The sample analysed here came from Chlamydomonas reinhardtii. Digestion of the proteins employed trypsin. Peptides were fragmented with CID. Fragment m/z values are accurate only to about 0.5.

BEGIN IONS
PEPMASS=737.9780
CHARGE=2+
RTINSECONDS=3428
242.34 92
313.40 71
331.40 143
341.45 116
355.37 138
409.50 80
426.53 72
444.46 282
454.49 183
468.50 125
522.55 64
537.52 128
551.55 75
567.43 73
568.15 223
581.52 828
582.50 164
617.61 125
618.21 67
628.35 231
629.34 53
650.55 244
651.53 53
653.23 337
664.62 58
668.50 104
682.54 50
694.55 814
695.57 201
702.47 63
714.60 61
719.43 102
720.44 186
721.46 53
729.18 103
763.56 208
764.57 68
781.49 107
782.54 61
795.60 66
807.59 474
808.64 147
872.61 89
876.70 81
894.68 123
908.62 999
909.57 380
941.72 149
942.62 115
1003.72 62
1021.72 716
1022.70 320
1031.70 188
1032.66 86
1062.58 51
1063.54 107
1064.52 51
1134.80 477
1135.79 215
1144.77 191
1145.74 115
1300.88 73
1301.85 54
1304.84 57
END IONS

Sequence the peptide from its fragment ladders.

The 2+ precursor ion, m/z 737.9780, has neutral mass 1473.941 Da.

In the y series, reading runs from the C-terminus and begins at water plus a proton (19.018):
y(n) 331.40: +312.38 = tentatively R + R
y(n) 444.46: +113.06 = L/I
y(n) 581.52: +137.06 = H
y(n) 694.55: +113.03 = L/I
y(n) 807.59: +113.04 = L/I
y(n) 908.62: +101.03 = T
y(n) 1021.72: +113.10 = L/I
y(n) 1134.80: +113.08 = L/I
y(n) 1304.84: +170.04 = a gap that fits A + V, or G + L/I (order open)
MH+ - last y ion: 170.11 = a gap that fits A + V, or G + L/I (order open)

The b ladder begins at 1.007 (a proton) and is read from the N-terminus:
b(n) 242.34: +241.33 = a gap that fits K/Q + L/I (order open)
b(n) 454.49: +212.15 = a gap that fits D + P, or L/I + V (order open)
b(n) 567.43: +112.94 = L/I
b(n) 668.50: +101.07 = T
b(n) 781.49: +112.99 = L/I
b(n) 894.68: +113.19 = L/I
b(n) 1031.70: +137.02 = H
b(n) 1144.77: +113.07 = L/I
b(n) 1300.88: +156.11 = a gap that fits R, or G + V (order open)
Taking water and the last b ion from MH+ leaves 156.06 = R

Between the cleavages of b 242.34 and y 1304.84, by the precursor mass: 71.22 = A
Between the cleavages of b 242.34 and y 1134.80, by the precursor mass: 98.82 = V

Reading, N- to C-terminus: [170.11]AVLLTLLHL[156.11]R (unresolved stretches are given as masses). Mass does not tell L from I, so L stands for either.

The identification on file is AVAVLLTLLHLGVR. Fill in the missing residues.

- AV: calculated 170.106, observed 170.11
- GV: calculated 156.090, observed 156.11
Calculated mass 1473.940 Da; observed 1473.941 Da.

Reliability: near certain, 99%
Matched peaks:
242.34	b3
331.40	y3
444.46	y4
454.49	b5
567.43	b6
568.15	y10++
581.52	y5
582.50	y5 M+1
617.61	y11++
650.55	b7-H2O
651.53	b7-H2O M+1
653.23	y12++
668.50	b7
694.55	y6
695.57	y6 M+1
702.47	y13++
729.18	p-H2O++
763.56	b8-H2O
781.49	b8
782.54	b8 M+1
807.59	y7
808.64	y7 M+1
876.70	b9-H2O
894.68	b9
908.62	y8
909.57	y8 M+1
1021.72	y9
1022.70	y9 M+1
1031.70	b10
1032.66	b10 M+1
1134.80	y10
1135.79	y10 M+1
1144.77	b11
1145.74	b11 M+1
1300.88	b13
1301.85	b13 M+1
1304.84	y12